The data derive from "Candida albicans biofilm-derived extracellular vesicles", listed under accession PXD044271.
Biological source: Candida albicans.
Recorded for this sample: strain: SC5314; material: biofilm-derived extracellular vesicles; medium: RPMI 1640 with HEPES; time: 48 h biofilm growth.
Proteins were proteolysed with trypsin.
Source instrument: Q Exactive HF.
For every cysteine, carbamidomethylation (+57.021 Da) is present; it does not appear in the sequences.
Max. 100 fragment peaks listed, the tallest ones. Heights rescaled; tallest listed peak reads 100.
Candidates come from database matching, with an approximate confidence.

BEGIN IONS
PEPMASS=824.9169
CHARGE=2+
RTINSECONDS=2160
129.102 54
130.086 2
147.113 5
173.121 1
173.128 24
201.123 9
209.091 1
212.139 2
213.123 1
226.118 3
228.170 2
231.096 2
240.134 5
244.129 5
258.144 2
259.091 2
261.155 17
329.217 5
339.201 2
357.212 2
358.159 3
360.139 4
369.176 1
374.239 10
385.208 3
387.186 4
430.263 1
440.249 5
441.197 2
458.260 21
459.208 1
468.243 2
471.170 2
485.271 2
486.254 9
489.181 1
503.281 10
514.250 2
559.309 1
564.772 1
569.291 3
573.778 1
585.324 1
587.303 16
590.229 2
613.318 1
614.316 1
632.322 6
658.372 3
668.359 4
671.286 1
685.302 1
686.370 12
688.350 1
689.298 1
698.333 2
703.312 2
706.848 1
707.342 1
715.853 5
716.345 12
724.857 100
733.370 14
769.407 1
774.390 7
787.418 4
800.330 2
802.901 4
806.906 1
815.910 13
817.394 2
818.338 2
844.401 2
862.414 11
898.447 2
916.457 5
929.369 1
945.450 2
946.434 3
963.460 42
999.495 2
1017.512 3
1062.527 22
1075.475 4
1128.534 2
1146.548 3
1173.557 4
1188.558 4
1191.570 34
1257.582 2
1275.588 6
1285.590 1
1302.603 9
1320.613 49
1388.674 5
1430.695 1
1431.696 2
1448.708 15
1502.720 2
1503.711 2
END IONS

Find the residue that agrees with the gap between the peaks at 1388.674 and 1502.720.
Here the gap is 114.046, a match for asparagine (N) with its residue mass of 114.043.

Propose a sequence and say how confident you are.
TVKEEVTETEELNK (confidence 99%)

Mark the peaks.
147.113 = y1 | 261.155 = y2 | 374.239 = y3 | 503.281 = y4 | 632.322 = y5 | 733.370 = y6 | 862.414 = y7 | 963.460 = y8 | 1062.527 = y9 | 1191.570 = y10 | 1320.613 = y11 | 1448.708 = y12 | 724.857 = y12++ | 774.390 = y13++ | 201.123 = b2 | 329.217 = b3 | 458.260 = b4 | 587.303 = b5 | 686.370 = b6 | 787.418 = b7 | 916.457 = b8 | 1017.512 = b9 | 1146.548 = b10 | 573.778 = b10++ | 1275.588 = b11 | 1388.674 = b12 | 1502.720 = b13 | 129.102 = y1-H2O | 130.086 = y1-NH3 | 244.129 = y2-NH3 | 357.212 = y3-NH3 | 485.271 = y4-H2O | 486.254 = y4-NH3 | 614.316 = y5-H2O | 716.345 = y6-NH3 | 844.401 = y7-H2O | 945.450 = y8-H2O | 946.434 = y8-NH3 | 1173.557 = y10-H2O | 1302.603 = y11-H2O | 1430.695 = y12-H2O | 715.853 = y12-H2O++ | 440.249 = b4-H2O | 569.291 = b5-H2O | 668.359 = b6-H2O | 769.407 = b7-H2O | 385.208 = b7-H2O++ | 898.447 = b8-H2O | 999.495 = b9-H2O | 1128.534 = b10-H2O | 564.772 = b10-H2O++ | 1257.582 = b11-H2O | 173.128 = a2 | 430.263 = a4 | 559.309 = a5 | 658.372 = a6 | 815.910 = precursor-H2O++ | 228.170 = internal VK | 231.096 = internal TE | 240.134 = internal KE-H2O | 258.144 = internal KE | 259.091 = internal EE | 358.159 = internal EEV | 360.139 = internal ETE | 369.176 = internal KEE-H2O | 387.186 = internal KEE | 459.208 = internal EEVT | 489.181 = internal ETEE | 1431.696 = y12-H2O iso1 | 1503.711 = b13 iso1

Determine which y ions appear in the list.
y1, y2, y3, y4, y5, y6, y7, y8, y9, y10, y11, y12 and y13.